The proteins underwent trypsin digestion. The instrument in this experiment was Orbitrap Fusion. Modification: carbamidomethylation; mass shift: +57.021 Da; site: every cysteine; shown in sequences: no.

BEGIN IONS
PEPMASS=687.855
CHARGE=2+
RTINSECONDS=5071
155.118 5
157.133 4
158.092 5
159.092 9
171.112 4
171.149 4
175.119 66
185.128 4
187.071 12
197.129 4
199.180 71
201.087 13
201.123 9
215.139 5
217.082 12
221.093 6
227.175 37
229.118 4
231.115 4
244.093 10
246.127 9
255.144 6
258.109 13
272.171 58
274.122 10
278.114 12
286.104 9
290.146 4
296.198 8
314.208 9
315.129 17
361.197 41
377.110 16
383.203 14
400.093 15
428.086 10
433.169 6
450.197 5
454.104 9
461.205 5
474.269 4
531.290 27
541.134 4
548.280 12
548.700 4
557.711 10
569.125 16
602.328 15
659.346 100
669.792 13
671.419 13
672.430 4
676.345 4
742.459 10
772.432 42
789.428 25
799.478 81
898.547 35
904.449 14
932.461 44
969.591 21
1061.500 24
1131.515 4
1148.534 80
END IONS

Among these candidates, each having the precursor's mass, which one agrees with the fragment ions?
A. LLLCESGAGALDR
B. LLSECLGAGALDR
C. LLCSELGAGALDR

B
The matched b and y ions number 8 for A, 12 for B and 9 for C.

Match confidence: 99%
Peak annotations: y1 (175.119), y2 (290.146), y4 (474.269), y5 (531.290), y6 (602.328), y7 (659.346), y8 (772.432), y9 (932.461), y10 (1061.500), y11 (1148.534), b2 (227.175), b3 (314.208), y1-NH3 (158.092), y11-NH3 (1131.515), b3-H2O (296.198), a2 (199.180), internal AL-CO (157.133), internal LG (171.112), internal AL (185.128), internal LS (201.123), internal SE (217.082), internal LD (229.118), internal CL-CO (246.127), internal CL (274.122), internal SEC (377.110)
Probably co-isolated: YGGEAVGAGNILVR, 2+, precursor 688.37. Ions: b2 (221.093), b3 (278.114), y6 (671.419), y7 (742.459), y8 (799.478), y9 (898.547), y10 (969.591)